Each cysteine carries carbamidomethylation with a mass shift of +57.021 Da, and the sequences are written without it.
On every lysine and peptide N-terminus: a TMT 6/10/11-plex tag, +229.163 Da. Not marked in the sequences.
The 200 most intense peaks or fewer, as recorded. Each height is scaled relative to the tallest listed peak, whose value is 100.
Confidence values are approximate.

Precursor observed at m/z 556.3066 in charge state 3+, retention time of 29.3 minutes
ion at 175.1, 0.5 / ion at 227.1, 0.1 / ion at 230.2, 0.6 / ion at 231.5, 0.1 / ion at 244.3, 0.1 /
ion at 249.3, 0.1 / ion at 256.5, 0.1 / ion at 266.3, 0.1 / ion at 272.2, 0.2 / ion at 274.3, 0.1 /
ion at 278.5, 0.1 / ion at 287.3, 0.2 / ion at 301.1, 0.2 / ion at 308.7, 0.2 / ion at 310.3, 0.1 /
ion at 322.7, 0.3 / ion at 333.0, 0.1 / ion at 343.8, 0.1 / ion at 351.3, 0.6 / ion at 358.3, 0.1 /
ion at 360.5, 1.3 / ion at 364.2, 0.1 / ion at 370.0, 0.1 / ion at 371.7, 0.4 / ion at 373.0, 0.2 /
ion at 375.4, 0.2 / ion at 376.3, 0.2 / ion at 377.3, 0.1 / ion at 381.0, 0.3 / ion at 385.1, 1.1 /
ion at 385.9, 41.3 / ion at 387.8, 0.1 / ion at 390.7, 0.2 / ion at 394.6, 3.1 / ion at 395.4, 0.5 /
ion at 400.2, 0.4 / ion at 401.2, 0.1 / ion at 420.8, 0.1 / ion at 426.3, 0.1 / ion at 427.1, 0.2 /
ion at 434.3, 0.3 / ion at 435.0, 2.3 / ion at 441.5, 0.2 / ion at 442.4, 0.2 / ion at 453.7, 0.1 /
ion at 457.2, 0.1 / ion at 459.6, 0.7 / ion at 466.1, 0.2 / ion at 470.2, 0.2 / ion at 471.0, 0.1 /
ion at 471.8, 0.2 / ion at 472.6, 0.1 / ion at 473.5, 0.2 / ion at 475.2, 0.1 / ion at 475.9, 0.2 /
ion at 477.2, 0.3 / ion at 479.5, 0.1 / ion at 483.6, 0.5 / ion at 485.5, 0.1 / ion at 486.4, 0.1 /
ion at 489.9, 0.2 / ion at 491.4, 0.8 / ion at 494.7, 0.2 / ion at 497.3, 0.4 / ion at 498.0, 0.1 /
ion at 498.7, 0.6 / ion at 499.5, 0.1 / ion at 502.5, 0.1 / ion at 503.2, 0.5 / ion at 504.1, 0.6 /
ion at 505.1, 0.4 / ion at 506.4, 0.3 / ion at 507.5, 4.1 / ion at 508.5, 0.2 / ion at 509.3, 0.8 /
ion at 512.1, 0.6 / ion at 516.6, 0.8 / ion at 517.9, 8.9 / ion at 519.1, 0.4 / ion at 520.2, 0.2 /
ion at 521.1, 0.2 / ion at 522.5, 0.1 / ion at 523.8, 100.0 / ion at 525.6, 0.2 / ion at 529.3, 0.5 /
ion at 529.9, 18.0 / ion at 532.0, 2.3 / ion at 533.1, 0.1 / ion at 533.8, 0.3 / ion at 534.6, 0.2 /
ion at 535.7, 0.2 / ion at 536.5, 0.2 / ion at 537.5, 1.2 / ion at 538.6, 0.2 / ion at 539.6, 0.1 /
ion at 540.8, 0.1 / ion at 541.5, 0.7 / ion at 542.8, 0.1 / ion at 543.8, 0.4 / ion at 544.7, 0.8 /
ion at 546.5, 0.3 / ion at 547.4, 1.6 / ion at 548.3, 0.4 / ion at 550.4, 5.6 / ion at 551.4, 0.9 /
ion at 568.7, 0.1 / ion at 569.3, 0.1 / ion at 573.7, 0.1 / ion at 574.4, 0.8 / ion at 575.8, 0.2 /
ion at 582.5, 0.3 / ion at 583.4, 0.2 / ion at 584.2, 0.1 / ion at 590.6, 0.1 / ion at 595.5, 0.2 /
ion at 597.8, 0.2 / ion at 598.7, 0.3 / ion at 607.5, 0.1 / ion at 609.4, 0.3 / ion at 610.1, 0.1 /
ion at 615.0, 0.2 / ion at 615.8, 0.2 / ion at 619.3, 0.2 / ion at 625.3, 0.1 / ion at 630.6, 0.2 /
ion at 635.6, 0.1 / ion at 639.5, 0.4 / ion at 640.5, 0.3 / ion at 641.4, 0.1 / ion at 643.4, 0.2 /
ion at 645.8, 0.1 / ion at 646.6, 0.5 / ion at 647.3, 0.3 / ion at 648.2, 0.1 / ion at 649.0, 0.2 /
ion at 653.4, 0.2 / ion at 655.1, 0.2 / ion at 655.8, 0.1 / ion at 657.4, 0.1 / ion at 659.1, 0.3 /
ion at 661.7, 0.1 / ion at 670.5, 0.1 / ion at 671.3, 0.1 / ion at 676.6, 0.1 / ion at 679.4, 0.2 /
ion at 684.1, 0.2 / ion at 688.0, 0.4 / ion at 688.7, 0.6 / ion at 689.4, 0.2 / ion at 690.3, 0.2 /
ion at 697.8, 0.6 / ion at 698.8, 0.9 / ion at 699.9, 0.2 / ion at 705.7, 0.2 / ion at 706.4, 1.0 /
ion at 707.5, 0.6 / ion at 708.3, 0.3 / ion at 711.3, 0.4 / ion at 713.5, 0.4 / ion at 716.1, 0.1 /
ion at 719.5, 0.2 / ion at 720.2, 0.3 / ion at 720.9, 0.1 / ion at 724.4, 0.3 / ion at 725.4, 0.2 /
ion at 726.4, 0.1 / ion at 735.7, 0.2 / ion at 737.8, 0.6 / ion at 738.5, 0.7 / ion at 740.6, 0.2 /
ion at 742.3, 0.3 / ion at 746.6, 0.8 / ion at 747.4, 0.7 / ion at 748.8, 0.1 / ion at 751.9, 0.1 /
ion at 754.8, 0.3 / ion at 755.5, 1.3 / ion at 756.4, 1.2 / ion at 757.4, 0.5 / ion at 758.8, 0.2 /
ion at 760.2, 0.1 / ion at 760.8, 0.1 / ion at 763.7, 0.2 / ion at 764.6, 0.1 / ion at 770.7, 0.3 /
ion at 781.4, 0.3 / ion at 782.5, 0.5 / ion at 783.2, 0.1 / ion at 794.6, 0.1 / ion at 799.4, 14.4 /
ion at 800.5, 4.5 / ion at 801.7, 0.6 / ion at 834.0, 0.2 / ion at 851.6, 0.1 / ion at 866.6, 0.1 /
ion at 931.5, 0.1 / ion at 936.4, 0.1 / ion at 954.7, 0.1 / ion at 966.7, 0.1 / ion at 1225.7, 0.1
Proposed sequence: GKGS(ph)PQAQTVR - possible, 55% or anything else - possible, 45%
Neutral mass: 1665.898 Da
Ion assignments: b4-H3PO4++ at 385.9; precursor-H3PO4+++ at 523.8; precursor-H2O+++ at 550.4; y7+ at 799.4; y7+ iso1 at 800.5

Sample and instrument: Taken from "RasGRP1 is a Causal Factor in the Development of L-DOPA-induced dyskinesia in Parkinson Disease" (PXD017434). The sample comes from Mus musculus. Sample conditions: material: striatum; treatment: L-DOPA; extract: phosphopeptide enrichment (Fe-NTA). The proteins were cleaved with trypsin. Acquired on Orbitrap Fusion with CID. Fragment masses are of low resolution, good to about 0.5 m/z.